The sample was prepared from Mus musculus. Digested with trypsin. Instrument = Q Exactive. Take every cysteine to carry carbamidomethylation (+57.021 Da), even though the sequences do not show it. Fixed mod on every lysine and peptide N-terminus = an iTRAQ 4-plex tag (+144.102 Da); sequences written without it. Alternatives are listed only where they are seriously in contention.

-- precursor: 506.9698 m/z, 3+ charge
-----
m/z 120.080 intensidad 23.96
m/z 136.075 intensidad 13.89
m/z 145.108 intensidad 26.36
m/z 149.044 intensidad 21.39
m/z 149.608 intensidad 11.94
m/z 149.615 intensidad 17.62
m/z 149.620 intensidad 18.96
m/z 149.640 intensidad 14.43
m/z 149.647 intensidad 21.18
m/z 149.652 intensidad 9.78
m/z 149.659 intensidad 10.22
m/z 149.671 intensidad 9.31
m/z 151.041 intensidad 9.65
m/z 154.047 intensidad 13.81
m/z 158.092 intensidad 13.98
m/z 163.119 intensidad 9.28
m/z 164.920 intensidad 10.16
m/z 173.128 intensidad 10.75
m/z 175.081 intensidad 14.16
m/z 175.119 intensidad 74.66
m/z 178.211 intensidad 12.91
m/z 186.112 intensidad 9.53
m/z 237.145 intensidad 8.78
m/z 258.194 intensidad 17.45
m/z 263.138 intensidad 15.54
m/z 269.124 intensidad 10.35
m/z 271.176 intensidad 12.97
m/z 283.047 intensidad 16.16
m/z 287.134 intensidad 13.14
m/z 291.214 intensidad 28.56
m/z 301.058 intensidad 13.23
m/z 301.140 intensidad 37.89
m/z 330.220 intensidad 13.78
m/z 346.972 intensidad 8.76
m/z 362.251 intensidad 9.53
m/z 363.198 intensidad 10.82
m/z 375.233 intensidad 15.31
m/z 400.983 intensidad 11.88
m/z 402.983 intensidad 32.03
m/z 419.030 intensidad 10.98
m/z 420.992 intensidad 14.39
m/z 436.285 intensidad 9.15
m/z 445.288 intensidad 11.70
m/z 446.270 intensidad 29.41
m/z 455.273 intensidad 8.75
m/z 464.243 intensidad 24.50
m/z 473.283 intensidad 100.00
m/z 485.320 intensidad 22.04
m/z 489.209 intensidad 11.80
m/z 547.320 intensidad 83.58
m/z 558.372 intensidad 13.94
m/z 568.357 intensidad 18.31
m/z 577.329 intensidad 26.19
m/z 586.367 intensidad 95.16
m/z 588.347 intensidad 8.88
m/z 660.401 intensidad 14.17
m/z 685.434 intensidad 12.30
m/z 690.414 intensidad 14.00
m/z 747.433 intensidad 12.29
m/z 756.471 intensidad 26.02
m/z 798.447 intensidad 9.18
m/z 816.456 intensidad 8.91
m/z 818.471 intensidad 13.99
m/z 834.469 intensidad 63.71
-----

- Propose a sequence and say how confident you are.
  - ISQIVSSITASLR 0.99

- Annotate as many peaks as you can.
  tag ion (145.11); y1-NH3+ (158.09); y1+ (175.12); b1+ (258.19); y2-NH3+ (271.18); y3+ (375.23); a3+ (445.29); y4+ (446.27); b3-H2O+ (455.27); b3+ (473.28); y5+ (547.32); a4+ (558.37); b4-H2O+ (568.36); b4+ (586.37); y6+ (660.40); b5+ (685.43); y7+ (747.43); y8-H2O+ (816.46); y8+ (834.47)

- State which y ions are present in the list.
  y1, y3, y4, y5, y6, y7 and y8.

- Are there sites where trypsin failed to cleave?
  It has none.

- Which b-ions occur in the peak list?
  b1, b3, b4 and b5.

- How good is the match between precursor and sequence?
  theoretical_mz=506.9706; error=-1.5 ppm.